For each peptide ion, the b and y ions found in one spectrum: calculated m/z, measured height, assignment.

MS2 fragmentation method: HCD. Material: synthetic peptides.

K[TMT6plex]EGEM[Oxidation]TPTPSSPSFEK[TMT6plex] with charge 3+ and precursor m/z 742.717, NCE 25
peak(376.276, 80) <y1>
peak(410.707, 70) <b5^2+>
peak(418.739, 260) <y5^2+>
peak(461.231, 220) <b6^2+>
peak(462.255, 90) <y6^2+>
peak(487.308, 60) <b2>
peak(505.318, 80) <y2>
peak(509.757, 40) <b7^2+>
peak(544.329, 20) <b3>
peak(554.298, 1000) <y8^2+>
peak(560.281, 260) <b8^2+>
peak(604.822, 30) <y9^2+>
peak(608.808, 20) <b9^2+>
peak(652.324, 40) <b10^2+>
peak(652.387, 30) <y3>
peak(653.348, 550) <y10^2+>
peak(673.372, 110) <b4>
peak(695.840, 140) <b11^2+>
peak(703.872, 110) <y11^2+>
peak(739.419, 90) <y4>
peak(787.882, 20) <b13^2+>
peak(820.407, 130) <b5>
peak(836.472, 680) <y5>
peak(921.455, 590) <b6>
peak(923.504, 220) <y6>
peak(1010.536, 80) <y7>
peak(1107.588, 670) <y8>
peak(1119.555, 430) <b8>
peak(1208.636, 80) <y9>
peak(1303.640, 10) <b10>
peak(1305.689, 260) <y10>
peak(1390.672, 60) <b11>
peak(1406.736, 10) <y11>

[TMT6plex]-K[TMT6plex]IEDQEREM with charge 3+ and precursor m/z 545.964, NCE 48
peak(150.058, 150) <y1>
peak(294.218, 200) <b1^2+>
peak(350.760, 120) <b2^2+>
peak(415.281, 210) <b3^2+>
peak(435.202, 220) <y3>
peak(472.794, 1000) <b4^2+>
peak(536.824, 160) <b5^2+>
peak(564.245, 50) <y4>
peak(587.428, 50) <b1>
peak(601.345, 110) <b6^2+>
peak(692.303, 410) <y5>
peak(807.330, 80) <y6>
peak(936.373, 60) <y7>
peak(944.582, 30) <b4>
peak(1049.457, 60) <y8>

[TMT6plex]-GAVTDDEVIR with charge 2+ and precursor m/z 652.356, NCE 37
peak(175.119, 800) <y1>
peak(287.192, 170) <b1>
peak(288.203, 100) <y2>
peak(358.229, 280) <b2>
peak(387.271, 310) <y3>
peak(457.297, 310) <b3>
peak(516.314, 850) <y4>
peak(558.345, 140) <b4>
peak(631.341, 700) <y5>
peak(673.372, 530) <b5>
peak(746.368, 60) <y6>
peak(788.399, 850) <b6>
peak(847.416, 150) <y7>
peak(917.441, 1000) <b7>
peak(946.484, 130) <y8>
peak(1016.510, 450) <b8>
peak(1017.521, 220) <y9>
peak(1129.594, 200) <b9>

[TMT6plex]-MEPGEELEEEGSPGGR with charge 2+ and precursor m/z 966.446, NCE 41
peak(175.119, 340) <y1>
peak(232.140, 60) <y2>
peak(289.162, 30) <y3>
peak(361.211, 1000) <b1>
peak(386.215, 560) <y4>
peak(473.247, 140) <y5>
peak(490.253, 880) <b2>
peak(530.268, 610) <y6>
peak(587.306, 60) <b3>
peak(644.328, 100) <b4>
peak(659.311, 290) <y7>
peak(773.370, 230) <b5>
peak(788.353, 250) <y8>
peak(902.413, 410) <b6>
peak(917.396, 100) <y9>
peak(1015.497, 100) <b7>
peak(1030.480, 180) <y10>
peak(1144.539, 100) <b8>
peak(1159.523, 110) <y11>
peak(1273.582, 40) <b9>
peak(1288.565, 30) <y12>
peak(1345.587, 70) <y13>
peak(1402.625, 20) <b10>
peak(1442.639, 350) <y14>
peak(1546.678, 10) <b12>
peak(1571.682, 30) <y15>

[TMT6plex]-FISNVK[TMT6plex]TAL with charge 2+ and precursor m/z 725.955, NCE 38
peak(377.239, 1000) <b1>
peak(490.323, 470) <b2>
peak(574.366, 630) <b6^2+>
peak(577.355, 230) <b3>
peak(624.889, 530) <b7^2+>
peak(660.408, 460) <b8^2+>
peak(661.445, 410) <y4>
peak(691.398, 400) <b4>
peak(760.513, 150) <y5>
peak(790.466, 380) <b5>
peak(874.556, 140) <y6>
peak(961.588, 500) <y7>
peak(1074.672, 350) <y8>

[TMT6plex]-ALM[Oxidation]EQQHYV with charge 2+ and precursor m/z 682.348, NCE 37
peak(281.150, 183) <y2>
peak(301.207, 281) <b1>
peak(414.291, 439) <b2>
peak(418.208, 537) <y3>
peak(542.276, 402) <b7^2+>
peak(546.267, 24) <y4>
peak(561.327, 427) <b3>
peak(623.808, 85) <b8^2+>
peak(674.326, 49) <y5>
peak(690.369, 366) <b4>
peak(803.368, 37) <y6>
peak(818.428, 610) <b5>
peak(946.487, 1000) <b6>
peak(1083.545, 24) <b7>

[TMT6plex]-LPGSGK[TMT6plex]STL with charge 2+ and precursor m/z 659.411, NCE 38
peak(343.254, 1000) <b1>
peak(440.307, 20) <b2>
peak(488.287, 170) <y8^2+>
peak(497.328, 20) <b3>
peak(499.824, 30) <b6^2+>
peak(543.340, 30) <b7^2+>
peak(584.361, 20) <b4>
peak(593.863, 30) <b8^2+>
peak(641.382, 10) <b5>
peak(677.440, 20) <y4>
peak(734.461, 30) <y5>
peak(821.493, 50) <y6>
peak(878.514, 50) <y7>
peak(975.567, 620) <y8>

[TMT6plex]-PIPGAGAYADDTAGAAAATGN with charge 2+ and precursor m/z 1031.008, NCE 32
peak(133.061, 60) <y1>
peak(190.082, 70) <y2>
peak(291.130, 140) <y3>
peak(362.167, 90) <y4>
peak(433.204, 60) <y5>
peak(440.307, 1000) <b2>
peak(504.241, 50) <y6>
peak(594.381, 50) <b4>
peak(665.418, 120) <b5>
peak(722.440, 70) <b6>
peak(793.477, 340) <b7>
peak(956.540, 240) <b8>
peak(1027.577, 190) <b9>
peak(1142.604, 120) <b10>
peak(1257.631, 130) <b11>
peak(1358.679, 40) <b12>
peak(1429.716, 80) <b13>
peak(1486.738, 20) <b14>
peak(1557.775, 60) <b15>
peak(1628.812, 30) <b16>